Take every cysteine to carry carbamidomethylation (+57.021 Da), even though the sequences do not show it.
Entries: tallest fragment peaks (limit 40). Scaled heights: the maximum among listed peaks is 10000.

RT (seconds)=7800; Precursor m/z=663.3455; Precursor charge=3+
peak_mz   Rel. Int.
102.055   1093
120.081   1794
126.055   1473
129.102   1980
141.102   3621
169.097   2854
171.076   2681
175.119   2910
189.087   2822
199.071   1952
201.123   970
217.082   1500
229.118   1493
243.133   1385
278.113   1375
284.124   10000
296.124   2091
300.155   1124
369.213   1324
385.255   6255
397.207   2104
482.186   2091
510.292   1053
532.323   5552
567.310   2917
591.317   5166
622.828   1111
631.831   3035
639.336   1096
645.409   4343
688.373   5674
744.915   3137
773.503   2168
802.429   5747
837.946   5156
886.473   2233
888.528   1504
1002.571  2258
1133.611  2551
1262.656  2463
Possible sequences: {"ESPADLLEMNDKLFPLR": 0.99}
Modified residues: none | Formula: C88H142N22O28S | Share of listed intensity explained: 92% | Backbone bonds with an ion: 14 of 16 | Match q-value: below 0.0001 | Protein match: Reticulon-3 (Rtn3, Q9ES97) | Position in protein: 269-285
Annotated peaks:
- 175.12: y1+
- 385.26: y3+
- 532.32: y4+
- 645.41: y5+
- 773.50: y6+
- 888.53: y7+
- 1002.57: y8+
- 1133.61: y9+
- 567.31: y9++
- 1262.66: y10+
- 631.83: y10++
- 688.37: y11++
- 744.92: y12++
- 802.43: y13++
- 837.95: y14++
- 886.47: y15++
- 591.32: y15+++
- 217.08: b2+
- 622.83: y10-H2O++
- 199.07: b2-H2O+
- 296.12: b3-H2O+
- 482.19: b5-H2O+
- 102.06: a1+
- 189.09: a2+
- 141.10: int. PA-CO
- 169.10: int. PA
- 201.12: int. DL-CO
- 229.12: int. DL
- 243.13: int. LE
- 284.12: int. PAD
- 300.16: int. ADL
- 397.21: int. PADL
- 510.29: int. PADLL
- 639.34: int. PADLLE
- 120.08: immonium F

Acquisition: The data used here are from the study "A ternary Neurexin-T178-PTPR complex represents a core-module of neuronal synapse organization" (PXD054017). Organisms in this study: Mus musculus and Rattus norvegicus. Recorded for this sample: material: brain membrane fraction; treatment: none (input membranes); method: Q Exactive HF-X, HCD top25. The digest was prepared with trypsin. Fragmentation: HCD.